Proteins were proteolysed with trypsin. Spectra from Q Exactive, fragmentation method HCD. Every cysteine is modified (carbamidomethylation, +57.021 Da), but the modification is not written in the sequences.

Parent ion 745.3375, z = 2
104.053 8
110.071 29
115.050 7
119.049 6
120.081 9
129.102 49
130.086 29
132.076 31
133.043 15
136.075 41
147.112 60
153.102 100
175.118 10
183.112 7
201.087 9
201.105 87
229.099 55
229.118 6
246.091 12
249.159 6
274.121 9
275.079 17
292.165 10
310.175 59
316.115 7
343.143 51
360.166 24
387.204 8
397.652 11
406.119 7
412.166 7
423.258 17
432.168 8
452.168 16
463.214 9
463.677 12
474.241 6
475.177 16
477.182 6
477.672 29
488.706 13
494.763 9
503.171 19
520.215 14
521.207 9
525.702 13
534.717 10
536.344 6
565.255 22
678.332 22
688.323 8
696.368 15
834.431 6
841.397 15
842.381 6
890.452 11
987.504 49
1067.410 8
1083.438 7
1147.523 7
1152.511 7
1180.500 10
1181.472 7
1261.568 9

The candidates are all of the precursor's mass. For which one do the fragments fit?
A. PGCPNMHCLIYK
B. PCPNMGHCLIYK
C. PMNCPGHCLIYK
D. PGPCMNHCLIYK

C, namely PMNCPGHCLIYK.

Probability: 99%
Fragment matches:
104.053,imm M
110.071,imm H
129.102,y1-H2O
130.086,y1-NH3
133.043,imm C(cam)
136.075,imm Y
147.112,y1
201.105,a2
229.099,b2
246.091,internal MN
274.121,internal CL
275.079,internal NC
292.165,y2-H2O
310.175,y2
343.143,b3
387.204,internal CLI
397.652,b7^2
406.119,internal MNC
423.258,y3
452.168,internal CPGH
475.177,a4
477.672,b8^2
503.171,b4
525.702,b9-NH3^2
536.344,y4
565.255,internal PGHCL
678.332,internal PGHCLI
696.368,y5
890.452,y7
987.504,y8
1067.410,b9
1147.523,y9
1152.511,a10
1180.500,b10
1261.568,y10